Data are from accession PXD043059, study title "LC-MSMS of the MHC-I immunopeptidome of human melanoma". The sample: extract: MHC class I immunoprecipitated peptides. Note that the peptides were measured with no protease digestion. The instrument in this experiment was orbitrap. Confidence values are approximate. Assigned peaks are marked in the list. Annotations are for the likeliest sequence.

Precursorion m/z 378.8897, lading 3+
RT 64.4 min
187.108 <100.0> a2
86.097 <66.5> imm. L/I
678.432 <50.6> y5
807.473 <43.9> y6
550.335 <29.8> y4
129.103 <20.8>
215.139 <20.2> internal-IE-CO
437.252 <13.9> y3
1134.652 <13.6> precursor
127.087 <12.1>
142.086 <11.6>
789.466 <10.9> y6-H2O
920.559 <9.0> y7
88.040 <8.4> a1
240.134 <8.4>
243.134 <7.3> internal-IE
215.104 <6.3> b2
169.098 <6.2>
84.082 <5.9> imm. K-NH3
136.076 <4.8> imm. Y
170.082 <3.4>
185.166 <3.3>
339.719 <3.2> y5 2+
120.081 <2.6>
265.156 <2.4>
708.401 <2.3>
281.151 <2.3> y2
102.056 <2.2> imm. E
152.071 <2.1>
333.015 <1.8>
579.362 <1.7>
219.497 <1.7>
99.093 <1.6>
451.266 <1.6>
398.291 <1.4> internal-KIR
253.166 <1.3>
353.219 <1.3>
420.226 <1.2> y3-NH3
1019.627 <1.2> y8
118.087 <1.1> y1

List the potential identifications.
DVIEKIRYV (99%)

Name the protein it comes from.
ATP-dependent DNA/RNA helicase DHX36 (DHX36, Q9H2U1), residues 400 to 408.

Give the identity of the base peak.
Peak m/z 187.108 -> a2: the first 2 residues (DV), charge 1+, minus CO.

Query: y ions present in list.
y1, y2, y3, y4, y5, y6, y7 and y8.

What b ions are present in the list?
b2.